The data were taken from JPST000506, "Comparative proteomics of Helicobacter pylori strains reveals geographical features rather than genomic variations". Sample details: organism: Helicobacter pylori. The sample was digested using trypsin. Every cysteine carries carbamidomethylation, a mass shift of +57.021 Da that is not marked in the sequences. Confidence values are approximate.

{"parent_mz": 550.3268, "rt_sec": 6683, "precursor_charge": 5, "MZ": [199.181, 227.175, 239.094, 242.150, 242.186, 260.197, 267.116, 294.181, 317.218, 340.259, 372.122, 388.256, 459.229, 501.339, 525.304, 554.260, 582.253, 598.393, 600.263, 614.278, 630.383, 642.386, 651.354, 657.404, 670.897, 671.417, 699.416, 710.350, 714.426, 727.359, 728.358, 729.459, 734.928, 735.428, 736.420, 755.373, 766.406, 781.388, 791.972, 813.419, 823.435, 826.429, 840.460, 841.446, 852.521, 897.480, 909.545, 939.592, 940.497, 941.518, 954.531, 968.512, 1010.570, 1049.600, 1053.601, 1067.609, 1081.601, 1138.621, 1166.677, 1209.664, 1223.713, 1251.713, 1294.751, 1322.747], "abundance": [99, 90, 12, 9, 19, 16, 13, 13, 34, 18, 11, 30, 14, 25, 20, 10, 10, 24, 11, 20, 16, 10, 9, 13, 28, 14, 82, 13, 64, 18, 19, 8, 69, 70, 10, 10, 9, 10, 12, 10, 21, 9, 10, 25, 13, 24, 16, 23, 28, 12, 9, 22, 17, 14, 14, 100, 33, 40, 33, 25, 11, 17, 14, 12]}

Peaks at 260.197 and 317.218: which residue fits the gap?
They sit 57.021 apart, and that matches glycine (G) (residue mass 57.021).

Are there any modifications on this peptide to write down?
No, nothing to report.

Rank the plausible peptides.
  ILLKPASEGTGVIAGGSTRPIVELAGIK [high]

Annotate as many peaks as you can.
1067.609  b11
199.181  a2
227.175  b2
699.416  y14++
735.428  y15++ isotope
734.928  y15++
317.218  y3
1166.677  b12
388.256  y4
670.897  y13++
501.339  y5
939.592  y9
525.304  b11-H2O++
242.186  y2-H2O
340.259  b3
630.383  y6
260.197  y2
909.545  b9
1049.600  b11-H2O
852.521  b8
642.386  y12++
242.150  internal IAG
729.459  y7

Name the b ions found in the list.
b2, b3, b8, b9, b11 and b12.

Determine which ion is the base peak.
m/z 1067.609, ion b11, the first 11 residues (ILLKPASEGTG), charge 1+.